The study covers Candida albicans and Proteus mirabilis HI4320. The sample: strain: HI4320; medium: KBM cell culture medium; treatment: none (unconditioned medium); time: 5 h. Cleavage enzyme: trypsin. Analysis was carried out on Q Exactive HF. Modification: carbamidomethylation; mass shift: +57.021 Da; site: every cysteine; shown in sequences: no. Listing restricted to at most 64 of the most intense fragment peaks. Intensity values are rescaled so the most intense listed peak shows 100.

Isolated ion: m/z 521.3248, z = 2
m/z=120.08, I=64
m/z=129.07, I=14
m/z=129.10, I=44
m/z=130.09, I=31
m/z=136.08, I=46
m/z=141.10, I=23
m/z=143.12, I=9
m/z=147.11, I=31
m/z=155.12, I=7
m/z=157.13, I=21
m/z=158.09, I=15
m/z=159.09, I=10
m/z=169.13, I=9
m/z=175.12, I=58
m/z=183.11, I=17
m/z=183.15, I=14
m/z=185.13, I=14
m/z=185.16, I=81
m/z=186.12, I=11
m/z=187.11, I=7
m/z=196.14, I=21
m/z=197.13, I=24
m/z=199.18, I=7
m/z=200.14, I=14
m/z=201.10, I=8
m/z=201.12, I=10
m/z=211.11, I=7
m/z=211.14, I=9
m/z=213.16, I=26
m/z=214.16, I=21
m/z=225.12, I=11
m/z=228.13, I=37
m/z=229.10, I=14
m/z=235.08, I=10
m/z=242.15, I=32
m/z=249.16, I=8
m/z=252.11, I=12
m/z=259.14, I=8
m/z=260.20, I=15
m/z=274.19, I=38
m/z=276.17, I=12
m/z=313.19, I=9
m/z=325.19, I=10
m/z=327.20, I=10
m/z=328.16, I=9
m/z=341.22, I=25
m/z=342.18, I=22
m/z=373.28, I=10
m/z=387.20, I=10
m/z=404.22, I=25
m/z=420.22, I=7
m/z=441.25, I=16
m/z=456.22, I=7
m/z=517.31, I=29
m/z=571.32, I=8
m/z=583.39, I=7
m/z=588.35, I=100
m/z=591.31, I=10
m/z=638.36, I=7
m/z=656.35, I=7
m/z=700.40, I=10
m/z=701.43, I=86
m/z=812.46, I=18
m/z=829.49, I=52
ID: VLQIALQTR
Confidence: 99%
PTMs: none
Precursor error: +0.8 ppm
Share of listed intensity explained: 48%
Protein: Fimbrial chaperone protein (mrpD, B4EUK2)
Species: Proteus mirabilis
Precursor neutral mass: 1040.635 Da
Residues the ladder does not order: V1-L2
Fragment matches: 157.13 (internal IA-CO); 158.09 (y1-NH3); 175.12 (y1); 185.13 (internal IA); 185.16 (a2); 213.16 (b2); 214.16 (internal LQ-CO); 242.15 (internal LQ); 259.14 (y2-NH3); 276.17 (y2); 313.19 (internal QIA); 341.22 (b3); 387.20 (y3-NH3); 404.22 (y3); 517.31 (y4); 571.32 (y5-NH3); 588.35 (y5); 701.43 (y6); 812.46 (y7-NH3); 829.49 (y7)